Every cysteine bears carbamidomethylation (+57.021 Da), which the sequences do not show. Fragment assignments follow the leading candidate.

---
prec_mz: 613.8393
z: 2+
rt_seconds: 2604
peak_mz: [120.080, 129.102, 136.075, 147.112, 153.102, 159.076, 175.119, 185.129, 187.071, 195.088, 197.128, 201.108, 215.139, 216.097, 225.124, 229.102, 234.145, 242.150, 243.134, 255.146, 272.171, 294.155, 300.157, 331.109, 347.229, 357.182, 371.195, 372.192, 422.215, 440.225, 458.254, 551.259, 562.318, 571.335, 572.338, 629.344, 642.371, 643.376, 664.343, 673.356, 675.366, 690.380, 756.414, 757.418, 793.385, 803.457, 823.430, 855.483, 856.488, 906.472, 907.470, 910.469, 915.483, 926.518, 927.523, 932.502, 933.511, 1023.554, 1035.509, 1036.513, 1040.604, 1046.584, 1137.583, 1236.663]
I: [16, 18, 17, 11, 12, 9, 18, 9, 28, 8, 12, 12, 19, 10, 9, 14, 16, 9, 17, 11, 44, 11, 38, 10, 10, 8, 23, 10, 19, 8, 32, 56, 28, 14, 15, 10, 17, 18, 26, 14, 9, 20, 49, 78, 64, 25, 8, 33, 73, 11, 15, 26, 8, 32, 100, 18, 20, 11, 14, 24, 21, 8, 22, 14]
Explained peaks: 175.12 [y1 +R] | 272.17 [y2 +P] | 458.25 [y3 +W] | 571.34 [y4 +L] | 642.37 [y5 +A] | 756.41 [y6 +N] | 855.48 [y7 +V] | 926.52 [y8 +A] | 187.07 [b2 +GE] | 300.16 [b3 +I] | 371.20 [b4 +A] | 255.15 [y2-17] | 159.08 [a2] | 572.34 [y4 isotope] | 643.38 [y5 isotope] | 757.42 [y6 isotope] | 856.49 [y7 isotope] | 927.52 [y8 isotope]
Best hit: GEIAVNALWPR with an M+1 precursor - 90%
Molecular formula: C56H88N16O15
Calculated mass: 1224.6615 Da
Matched intensity: 46%
Bond coverage: 9 of 10
Measured neutral mass: 1225.664 Da (M+1 peak)

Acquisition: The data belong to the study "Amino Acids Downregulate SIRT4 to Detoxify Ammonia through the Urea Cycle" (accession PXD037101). organism=Mus musculus. Conditions of this sample: material: liver; extract: carbamyl-lysine peptide immunoenrichment. Protease: trypsin. Instrument = Orbitrap Fusion Lumos; fragmentation = HCD.